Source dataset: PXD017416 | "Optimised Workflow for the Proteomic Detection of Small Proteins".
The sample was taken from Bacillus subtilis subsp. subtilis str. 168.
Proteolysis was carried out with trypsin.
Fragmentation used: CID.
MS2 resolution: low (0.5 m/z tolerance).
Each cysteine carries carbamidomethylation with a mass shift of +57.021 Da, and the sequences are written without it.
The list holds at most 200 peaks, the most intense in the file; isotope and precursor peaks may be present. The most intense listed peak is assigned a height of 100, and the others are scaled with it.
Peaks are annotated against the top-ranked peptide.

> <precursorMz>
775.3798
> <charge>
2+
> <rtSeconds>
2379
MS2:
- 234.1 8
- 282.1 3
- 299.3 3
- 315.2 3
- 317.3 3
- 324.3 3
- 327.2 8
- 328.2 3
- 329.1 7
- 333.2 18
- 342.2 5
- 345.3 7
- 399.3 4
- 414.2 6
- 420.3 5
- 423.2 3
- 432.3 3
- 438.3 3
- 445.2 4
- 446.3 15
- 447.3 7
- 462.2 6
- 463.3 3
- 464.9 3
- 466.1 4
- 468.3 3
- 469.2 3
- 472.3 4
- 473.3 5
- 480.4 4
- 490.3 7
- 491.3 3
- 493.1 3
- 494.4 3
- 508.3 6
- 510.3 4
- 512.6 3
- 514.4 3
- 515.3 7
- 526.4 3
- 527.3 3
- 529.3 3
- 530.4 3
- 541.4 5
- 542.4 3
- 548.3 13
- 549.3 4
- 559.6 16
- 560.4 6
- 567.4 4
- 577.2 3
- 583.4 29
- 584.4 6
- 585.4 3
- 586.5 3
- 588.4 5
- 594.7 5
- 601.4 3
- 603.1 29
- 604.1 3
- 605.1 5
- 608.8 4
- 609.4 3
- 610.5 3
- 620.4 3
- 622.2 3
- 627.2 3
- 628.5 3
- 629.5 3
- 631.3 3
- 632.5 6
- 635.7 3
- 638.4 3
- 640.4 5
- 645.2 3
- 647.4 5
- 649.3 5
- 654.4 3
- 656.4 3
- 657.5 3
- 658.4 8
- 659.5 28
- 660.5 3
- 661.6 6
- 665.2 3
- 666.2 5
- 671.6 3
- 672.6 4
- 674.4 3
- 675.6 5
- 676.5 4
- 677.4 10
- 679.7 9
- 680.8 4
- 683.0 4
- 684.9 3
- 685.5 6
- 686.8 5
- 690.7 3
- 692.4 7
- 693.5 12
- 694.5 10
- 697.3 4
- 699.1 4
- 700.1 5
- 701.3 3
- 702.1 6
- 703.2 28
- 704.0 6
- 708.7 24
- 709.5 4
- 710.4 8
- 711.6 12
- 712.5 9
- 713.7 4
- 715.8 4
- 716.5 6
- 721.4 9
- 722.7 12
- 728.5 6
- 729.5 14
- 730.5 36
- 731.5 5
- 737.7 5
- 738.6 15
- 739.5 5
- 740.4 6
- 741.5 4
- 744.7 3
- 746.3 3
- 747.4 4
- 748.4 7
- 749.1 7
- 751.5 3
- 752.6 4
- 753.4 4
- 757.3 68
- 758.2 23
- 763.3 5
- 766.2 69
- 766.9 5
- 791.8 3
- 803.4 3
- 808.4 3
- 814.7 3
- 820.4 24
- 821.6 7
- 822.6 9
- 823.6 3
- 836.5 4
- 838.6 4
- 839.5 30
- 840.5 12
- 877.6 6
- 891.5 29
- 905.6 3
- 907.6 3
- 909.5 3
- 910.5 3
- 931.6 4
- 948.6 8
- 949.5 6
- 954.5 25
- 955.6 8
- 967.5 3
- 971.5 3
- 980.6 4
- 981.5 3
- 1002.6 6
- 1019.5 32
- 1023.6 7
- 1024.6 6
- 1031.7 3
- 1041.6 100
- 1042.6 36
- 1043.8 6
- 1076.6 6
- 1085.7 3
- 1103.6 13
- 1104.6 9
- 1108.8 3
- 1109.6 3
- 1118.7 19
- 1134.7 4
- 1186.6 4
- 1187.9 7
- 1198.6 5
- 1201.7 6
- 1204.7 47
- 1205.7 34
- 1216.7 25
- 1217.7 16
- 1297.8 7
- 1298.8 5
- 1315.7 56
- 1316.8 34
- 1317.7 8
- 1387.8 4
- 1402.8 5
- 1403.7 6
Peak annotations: 234.1 is y(2); 315.2 is y(3)-H2O; 327.2 is b(4)-H2O; 333.2 is y(3); 345.3 is b(4); 446.3 is y(4); 490.3 is b(5)-H2O; 491.3 is b(5)-H2O M+1; 508.3 is b(5); 583.4 is y(5); 584.4 is y(5) M+1; 603.1 is y(10)++; 658.4 is b(12)++; 659.5 is y(11)++; 692.4 is b(7)-H2O; 703.2 is y(12)++; 710.4 is b(7); 711.6 is y(6); 766.2 is prec-H2O++; 820.4 is b(8)-H2O; 839.5 is y(7); 840.5 is y(7) M+1; 954.5 is y(8); 955.6 is y(8) M+1; 1041.6 is y(9); 1042.6 is y(9) M+1; 1103.6 is b(10); 1104.6 is b(10) M+1; 1186.6 is y(10)-H2O; 1198.6 is b(11)-H2O; 1204.7 is y(10); 1205.7 is y(10) M+1; 1216.7 is b(11); 1217.7 is b(11) M+1; 1315.7 is b(12); 1316.8 is b(12) M+1; 1317.7 is y(11); 1387.8 is y(12)-NH3; 1402.8 is b(13)
Rank 1: GSSLYSDQQHLVSK via the M+1 peak, 90%
Monoisotopic mass: 1547.7580 Da
Explained intensity: 45%
Cleavages seen: 12 of 13
Protein match: Uncharacterized membrane protein YvbJ (yvbJ, O32247)
Residues: 526-539
Observed mass: 1548.745 Da (M+1 peak)